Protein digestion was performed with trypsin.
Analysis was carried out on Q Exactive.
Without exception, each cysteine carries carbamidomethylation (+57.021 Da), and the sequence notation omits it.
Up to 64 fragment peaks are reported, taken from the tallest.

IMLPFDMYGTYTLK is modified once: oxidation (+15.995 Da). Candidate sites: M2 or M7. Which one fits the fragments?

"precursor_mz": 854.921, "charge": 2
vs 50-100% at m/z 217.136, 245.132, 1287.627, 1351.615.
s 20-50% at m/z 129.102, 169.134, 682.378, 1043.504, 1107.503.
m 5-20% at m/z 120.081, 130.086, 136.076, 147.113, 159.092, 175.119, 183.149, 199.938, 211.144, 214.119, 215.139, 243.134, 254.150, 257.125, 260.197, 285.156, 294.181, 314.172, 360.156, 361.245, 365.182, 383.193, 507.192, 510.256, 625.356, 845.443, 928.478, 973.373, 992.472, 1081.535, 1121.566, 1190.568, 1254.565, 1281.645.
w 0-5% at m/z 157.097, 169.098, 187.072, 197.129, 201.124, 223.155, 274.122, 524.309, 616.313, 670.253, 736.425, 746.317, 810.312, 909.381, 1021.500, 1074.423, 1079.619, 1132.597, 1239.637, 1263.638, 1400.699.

The peptide is IMLPFDM[Oxidation]YGTYTLK, with the modification on M7. The modification must be on M7, not on M2, to fit b2 at 245.132, y9 at 1107.503 and y11 at 1351.615.

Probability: 0.99
Peak annotations: imm F (120.081) | y1-H2O (129.102) | y1-NH3 (130.086) | imm Y (136.076) | y1 (147.113) | LP-CO internal (183.149) | TL-H2O internal (197.129) | LP internal (211.144) | TL internal (215.139) | a2 (217.136) | b2 (245.132) | y2 (260.197) | PFD internal (360.156) | y3 (361.245) | PFDM[Oxidation] internal (507.192) | y4 (524.309) | y5 (625.356) | PFDM[Oxidation]Y internal (670.253) | y6 (682.378) | y7 (845.443) | y8-CH4SO (928.478) | y8 (992.472) | y9-CH4SO (1043.504) | y9 (1107.503) | y10-CH4SO (1190.568) | y10 (1254.565) | y11-CH4SO (1287.627) | y11 (1351.615)